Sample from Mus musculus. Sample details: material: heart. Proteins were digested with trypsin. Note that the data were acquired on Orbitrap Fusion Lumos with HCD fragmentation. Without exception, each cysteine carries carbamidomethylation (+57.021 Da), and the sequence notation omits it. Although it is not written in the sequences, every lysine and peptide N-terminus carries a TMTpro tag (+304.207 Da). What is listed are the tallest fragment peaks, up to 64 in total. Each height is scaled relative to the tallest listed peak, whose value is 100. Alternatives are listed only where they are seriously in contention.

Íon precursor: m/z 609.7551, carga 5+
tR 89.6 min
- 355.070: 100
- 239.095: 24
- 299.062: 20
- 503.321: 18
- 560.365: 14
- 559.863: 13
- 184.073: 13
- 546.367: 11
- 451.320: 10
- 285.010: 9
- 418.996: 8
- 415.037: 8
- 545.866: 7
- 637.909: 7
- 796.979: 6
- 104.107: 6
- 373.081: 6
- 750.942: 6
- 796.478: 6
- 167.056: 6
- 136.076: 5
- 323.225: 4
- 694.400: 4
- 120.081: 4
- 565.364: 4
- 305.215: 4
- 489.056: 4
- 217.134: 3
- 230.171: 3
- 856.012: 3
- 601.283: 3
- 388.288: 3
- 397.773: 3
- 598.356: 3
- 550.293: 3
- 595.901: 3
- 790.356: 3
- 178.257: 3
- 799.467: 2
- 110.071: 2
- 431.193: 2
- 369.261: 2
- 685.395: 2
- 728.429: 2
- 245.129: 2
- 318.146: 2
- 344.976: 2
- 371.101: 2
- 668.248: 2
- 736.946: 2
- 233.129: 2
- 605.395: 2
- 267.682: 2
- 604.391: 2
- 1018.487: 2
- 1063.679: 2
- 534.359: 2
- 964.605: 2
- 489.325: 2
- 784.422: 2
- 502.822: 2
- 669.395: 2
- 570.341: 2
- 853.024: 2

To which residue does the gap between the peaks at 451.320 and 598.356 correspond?
Observed difference: 147.036. Matching residue: methionine (M) with oxidation. Residue mass: 147.035.

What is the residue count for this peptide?
Number of residues: 20.

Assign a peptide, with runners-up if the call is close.
KGPNIVGPYGILQPFADAM[Oxidation]K
Estimated confidence: almost certain

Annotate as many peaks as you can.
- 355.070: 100 [?]
- 239.095: 24 [?]
- 299.062: 20 [?]
- 503.321: 18 [b4++]
- 560.365: 14 [b5++ 13C]
- 559.863: 13 [b5++]
- 184.073: 13 [?]
- 546.367: 11 [?]
- 451.320: 10 [y1]
- 285.010: 9 [?]
- 418.996: 8 [?]
- 415.037: 8 [?]
- 545.866: 7 [?]
- 637.909: 7 [b7++]
- 796.979: 6 [b10++ 13C]
- 104.107: 6 [?]
- 373.081: 6 [?]
- 750.942: 6 [?]
- 796.478: 6 [b10++]
- 167.056: 6 [?]
- 136.076: 5 [imm Y]
- 323.225: 4 [?]
- 694.400: 4 [?]
- 120.081: 4 [imm F]
- 565.364: 4 [?]
- 305.215: 4 [cleaved tag]
- 489.056: 4 [?]
- 217.134: 3 [?]
- 230.171: 3 [?]
- 856.012: 3 [?]
- 601.283: 3 [?]
- 388.288: 3 [?]
- 397.773: 3 [b2++]
- 598.356: 3 [y2]
- 550.293: 3 [y7++]
- 595.901: 3 [?]
- 790.356: 3 [?]
- 178.257: 3 [?]
- 799.467: 2 [?]
- 110.071: 2 [?]
- 431.193: 2 [?]
- 369.261: 2 [b1++]
- 685.395: 2 [?]
- 728.429: 2 [?]
- 245.129: 2 [?]
- 318.146: 2 [?]
- 344.976: 2 [?]
- 371.101: 2 [?]
- 668.248: 2 [?]
- 736.946: 2 [?]
- 233.129: 2 [?]
- 605.395: 2 [y3-CH4SO]
- 267.682: 2 [?]
- 604.391: 2 [?]
- 1018.487: 2 [?]
- 1063.679: 2 [?]
- 534.359: 2 [y2-CH4SO]
- 964.605: 2 [?]
- 489.325: 2 [?]
- 784.422: 2 [y4]
- 502.822: 2 [?]
- 669.395: 2 [y3]
- 570.341: 2 [?]
- 853.024: 2 [b11++]

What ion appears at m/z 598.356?
m/z: 598.356 | Ion: y2 | Description: the last 2 residues (MK), charge 1+